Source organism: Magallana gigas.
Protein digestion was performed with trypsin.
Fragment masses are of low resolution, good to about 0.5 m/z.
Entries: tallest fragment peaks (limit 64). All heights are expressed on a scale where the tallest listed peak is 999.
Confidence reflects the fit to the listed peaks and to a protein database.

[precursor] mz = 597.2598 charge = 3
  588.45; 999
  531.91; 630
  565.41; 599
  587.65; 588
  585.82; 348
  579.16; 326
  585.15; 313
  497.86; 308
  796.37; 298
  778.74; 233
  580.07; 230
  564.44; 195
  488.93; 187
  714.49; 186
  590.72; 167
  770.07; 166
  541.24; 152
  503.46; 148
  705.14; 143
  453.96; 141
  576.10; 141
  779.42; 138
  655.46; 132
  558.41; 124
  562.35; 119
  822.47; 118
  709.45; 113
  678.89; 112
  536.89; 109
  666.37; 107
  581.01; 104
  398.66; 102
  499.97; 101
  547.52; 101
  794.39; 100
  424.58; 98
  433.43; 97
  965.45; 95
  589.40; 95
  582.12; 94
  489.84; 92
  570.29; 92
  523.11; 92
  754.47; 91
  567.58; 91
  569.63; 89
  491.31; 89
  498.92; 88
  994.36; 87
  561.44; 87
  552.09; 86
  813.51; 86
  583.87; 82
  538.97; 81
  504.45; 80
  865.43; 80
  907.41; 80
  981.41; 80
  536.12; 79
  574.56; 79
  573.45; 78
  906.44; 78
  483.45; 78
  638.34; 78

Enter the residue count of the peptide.
Number of residues: 15.

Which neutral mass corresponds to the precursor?
Mass (neutral) 1788.758 Da, computed as (m/z − 1.00728) × 3.

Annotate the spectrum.
ion	m/z
y5+	562.35
y6+ +M[+15.9949]	709.45
y7+ +S	796.37
y7++	398.66
b5+	666.37
b6+ +Q	794.39
b7+ +A	865.43
b7++	433.43
b8+ +E	994.36
b8++	497.86
b9++ +S	541.24
b11++ +M[+15.9949]Q	678.89
b12++ +A	714.49
b14++ +ES	822.47
a5+	638.34

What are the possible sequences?
1. TYHTYQAESM[+15.9949]QAESK: confident